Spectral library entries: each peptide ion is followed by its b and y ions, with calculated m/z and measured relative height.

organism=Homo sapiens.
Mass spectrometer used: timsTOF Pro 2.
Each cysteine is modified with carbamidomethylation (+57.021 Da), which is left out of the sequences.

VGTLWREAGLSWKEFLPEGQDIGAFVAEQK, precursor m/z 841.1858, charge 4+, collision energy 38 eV
productMz 275.171 | intensity 0.303 | annotation y2
productMz 361.198 | intensity 0.541 | annotation y6++
productMz 371.229 | intensity 0.290 | annotation b4
productMz 404.214 | intensity 0.203 | annotation y3
productMz 421.730 | intensity 0.216 | annotation b7++
productMz 475.251 | intensity 0.385 | annotation y4
productMz 481.769 | intensity 0.359 | annotation y9++
productMz 574.320 | intensity 0.537 | annotation y5
productMz 603.312 | intensity 0.541 | annotation y11++
productMz 631.822 | intensity 0.428 | annotation y12++
productMz 721.388 | intensity 0.286 | annotation y6
productMz 744.870 | intensity 0.416 | annotation y14++
productMz 792.425 | intensity 0.377 | annotation y7
productMz 801.412 | intensity 0.381 | annotation y15++
productMz 807.425 | intensity 0.424 | annotation b14++
productMz 842.452 | intensity 0.740 | annotation b7
productMz 849.446 | intensity 1.000 | annotation y8
productMz 874.946 | intensity 0.662 | annotation y16++
productMz 880.960 | intensity 0.645 | annotation b15++
productMz 937.502 | intensity 0.442 | annotation b16++
productMz 962.531 | intensity 0.632 | annotation y9
productMz 1050.549 | intensity 0.524 | annotation b18++
productMz 1077.557 | intensity 0.268 | annotation y10
productMz 1083.595 | intensity 0.281 | annotation b10
productMz 1143.089 | intensity 0.377 | annotation b20++
productMz 1170.627 | intensity 0.143 | annotation b11
productMz 1200.603 | intensity 0.437 | annotation b21++
productMz 1205.616 | intensity 0.260 | annotation y11
productMz 1262.638 | intensity 0.078 | annotation y12
productMz 1285.656 | intensity 0.242 | annotation b23++
productMz 1356.706 | intensity 0.238 | annotation b12
productMz 1394.708 | intensity 0.216 | annotation b25++

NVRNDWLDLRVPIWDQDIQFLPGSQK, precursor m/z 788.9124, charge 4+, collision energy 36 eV
productMz 258.642 | intensity 0.437 | annotation y5++
productMz 275.171 | intensity 0.376 | annotation y2
productMz 362.203 | intensity 0.253 | annotation y3
productMz 419.225 | intensity 0.354 | annotation y4
productMz 449.730 | intensity 0.266 | annotation b7++
productMz 452.748 | intensity 0.468 | annotation y8++
productMz 484.263 | intensity 0.291 | annotation b4
productMz 507.244 | intensity 0.332 | annotation b8++
productMz 516.278 | intensity 1.000 | annotation y5
productMz 563.786 | intensity 0.415 | annotation b9++
productMz 599.290 | intensity 0.187 | annotation b5
productMz 629.362 | intensity 0.838 | annotation y6
productMz 630.833 | intensity 0.307 | annotation y11++
productMz 641.836 | intensity 0.354 | annotation b10++
productMz 691.370 | intensity 0.244 | annotation b11++
productMz 776.430 | intensity 0.696 | annotation y7
productMz 785.369 | intensity 0.244 | annotation b6
productMz 796.439 | intensity 0.912 | annotation b13++
productMz 889.478 | intensity 0.370 | annotation b14++
productMz 898.453 | intensity 0.209 | annotation b7
productMz 904.489 | intensity 0.560 | annotation y8
productMz 946.992 | intensity 0.380 | annotation b15++
productMz 1011.021 | intensity 0.212 | annotation b16++
productMz 1013.480 | intensity 0.294 | annotation b8
productMz 1017.573 | intensity 0.104 | annotation y9
productMz 1068.535 | intensity 0.538 | annotation b17++
productMz 1125.077 | intensity 0.481 | annotation b18++
productMz 1126.564 | intensity 0.231 | annotation b9
productMz 1132.600 | intensity 0.301 | annotation y10
productMz 1189.106 | intensity 0.032 | annotation b19++
productMz 1260.658 | intensity 0.282 | annotation y11
productMz 1262.640 | intensity 0.247 | annotation b20++
productMz 1319.182 | intensity 0.250 | annotation b21++
productMz 1375.685 | intensity 0.263 | annotation y12

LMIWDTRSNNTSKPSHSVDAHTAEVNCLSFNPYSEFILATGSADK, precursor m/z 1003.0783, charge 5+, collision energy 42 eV
productMz 262.140 | intensity 0.061 | annotation y2
productMz 420.209 | intensity 0.112 | annotation y4
productMz 477.230 | intensity 0.633 | annotation y5
productMz 578.278 | intensity 0.393 | annotation y6
productMz 616.298 | intensity 0.638 | annotation b10++
productMz 649.315 | intensity 0.383 | annotation y7
productMz 659.322 | intensity 0.255 | annotation b5
productMz 749.875 | intensity 0.490 | annotation y14++
productMz 762.399 | intensity 1.000 | annotation y8
productMz 806.896 | intensity 0.842 | annotation y15++
productMz 875.483 | intensity 0.179 | annotation y9
productMz 880.430 | intensity 0.531 | annotation y16++
productMz 978.473 | intensity 0.102 | annotation b17++
productMz 1003.503 | intensity 0.388 | annotation b8
productMz 1022.552 | intensity 0.383 | annotation y10
productMz 1028.007 | intensity 0.592 | annotation b18++
productMz 1085.521 | intensity 0.689 | annotation b19++
productMz 1151.594 | intensity 0.357 | annotation y11
productMz 1238.626 | intensity 0.337 | annotation y12
productMz 1332.636 | intensity 0.322 | annotation b11
productMz 1389.667 | intensity 0.306 | annotation b25++
productMz 1401.690 | intensity 0.265 | annotation y13
productMz 1498.742 | intensity 0.179 | annotation y14

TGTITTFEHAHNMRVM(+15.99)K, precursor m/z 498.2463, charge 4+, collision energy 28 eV
productMz 373.208 | intensity 0.061 | annotation b4
productMz 393.217 | intensity 0.536 | annotation y3
productMz 466.234 | intensity 0.356 | annotation y7++
productMz 474.256 | intensity 0.224 | annotation b5
productMz 501.752 | intensity 0.367 | annotation y8++
productMz 530.259 | intensity 0.337 | annotation b10++
productMz 570.282 | intensity 0.334 | annotation y9++
productMz 634.803 | intensity 0.376 | annotation y10++
productMz 680.358 | intensity 0.232 | annotation y5
productMz 708.337 | intensity 0.608 | annotation y11++
productMz 758.861 | intensity 0.348 | annotation y12++
productMz 794.401 | intensity 0.348 | annotation y6
productMz 809.385 | intensity 1.000 | annotation y13++
productMz 865.927 | intensity 0.204 | annotation y14++
productMz 931.460 | intensity 0.238 | annotation y7
productMz 1268.599 | intensity 0.196 | annotation y10

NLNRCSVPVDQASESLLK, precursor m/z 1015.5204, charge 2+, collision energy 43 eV
productMz 373.281 | intensity 0.553 | annotation y3
productMz 844.409 | intensity 0.947 | annotation b7
productMz 875.483 | intensity 1.000 | annotation y8
productMz 990.510 | intensity 0.681 | annotation y9
productMz 1570.728 | intensity 0.649 | annotation b14

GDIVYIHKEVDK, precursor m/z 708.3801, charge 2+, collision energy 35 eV
productMz 286.140 | intensity 1.000 | annotation b3
productMz 490.251 | intensity 0.748 | annotation y4
productMz 548.271 | intensity 0.426 | annotation b5
productMz 618.346 | intensity 0.878 | annotation y5
productMz 755.405 | intensity 0.530 | annotation y6
productMz 868.489 | intensity 0.652 | annotation y7
productMz 1031.552 | intensity 0.417 | annotation y8
productMz 1055.552 | intensity 0.356 | annotation b9
productMz 1130.620 | intensity 0.469 | annotation y9

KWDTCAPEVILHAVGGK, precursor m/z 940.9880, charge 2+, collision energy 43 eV
productMz 261.156 | intensity 1.000 | annotation y3
productMz 315.182 | intensity 0.830 | annotation b2
productMz 431.261 | intensity 0.679 | annotation y5
productMz 681.404 | intensity 0.594 | annotation y7
productMz 691.287 | intensity 0.688 | annotation b5
productMz 762.324 | intensity 0.585 | annotation b6
productMz 794.488 | intensity 0.340 | annotation y8
productMz 893.557 | intensity 0.528 | annotation y9
productMz 988.419 | intensity 0.632 | annotation b8
productMz 1087.488 | intensity 0.396 | annotation b9
productMz 1119.652 | intensity 1.000 | annotation y11
productMz 1190.689 | intensity 0.179 | annotation y12
productMz 1200.572 | intensity 0.500 | annotation b10
productMz 1451.767 | intensity 0.698 | annotation y14
productMz 1620.820 | intensity 0.688 | annotation b14